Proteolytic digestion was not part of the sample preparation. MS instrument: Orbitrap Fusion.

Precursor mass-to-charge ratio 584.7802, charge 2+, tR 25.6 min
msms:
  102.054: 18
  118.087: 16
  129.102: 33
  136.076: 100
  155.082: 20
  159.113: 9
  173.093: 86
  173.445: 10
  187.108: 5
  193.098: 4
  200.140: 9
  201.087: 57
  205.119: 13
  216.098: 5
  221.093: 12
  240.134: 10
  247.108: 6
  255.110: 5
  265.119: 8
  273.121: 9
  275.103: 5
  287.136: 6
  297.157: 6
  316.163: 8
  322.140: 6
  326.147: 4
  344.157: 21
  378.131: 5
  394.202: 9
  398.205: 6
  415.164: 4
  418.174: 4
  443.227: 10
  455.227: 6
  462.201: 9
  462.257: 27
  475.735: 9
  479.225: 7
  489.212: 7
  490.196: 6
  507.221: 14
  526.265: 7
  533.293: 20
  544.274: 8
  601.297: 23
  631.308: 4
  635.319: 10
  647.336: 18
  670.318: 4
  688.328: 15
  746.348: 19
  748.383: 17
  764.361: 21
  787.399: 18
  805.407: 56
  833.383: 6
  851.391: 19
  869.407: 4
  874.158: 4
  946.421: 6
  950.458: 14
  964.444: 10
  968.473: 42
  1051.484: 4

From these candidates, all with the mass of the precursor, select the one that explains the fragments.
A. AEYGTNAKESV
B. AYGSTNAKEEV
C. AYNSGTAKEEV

A, peptide AEYGTNAKESV. Matched b and y ions per candidate: 11 for A, 2 for B and 2 for C.

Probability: 99%
Explained peaks:
118.09  y1
136.08  immonium Y
173.09  a2
187.11  y2-H2O
193.10  int YG-CO
200.14  int AK
201.09  b2
205.12  y2
216.10  int TN
221.09  int YG
255.11  int GTN-H2O
273.12  int GTN
287.14  int TNA
322.14  int YGT
344.16  int GTNA
394.20  y8-H2O(2+)
443.23  int NAKE
462.26  y4
475.74  y9-H2O(2+)
533.29  y5
647.34  y6
748.38  y7
787.40  y8-H2O
805.41  y8
946.42  b9-H2O
950.46  y9-H2O
964.44  b9
968.47  y9
1051.48  b10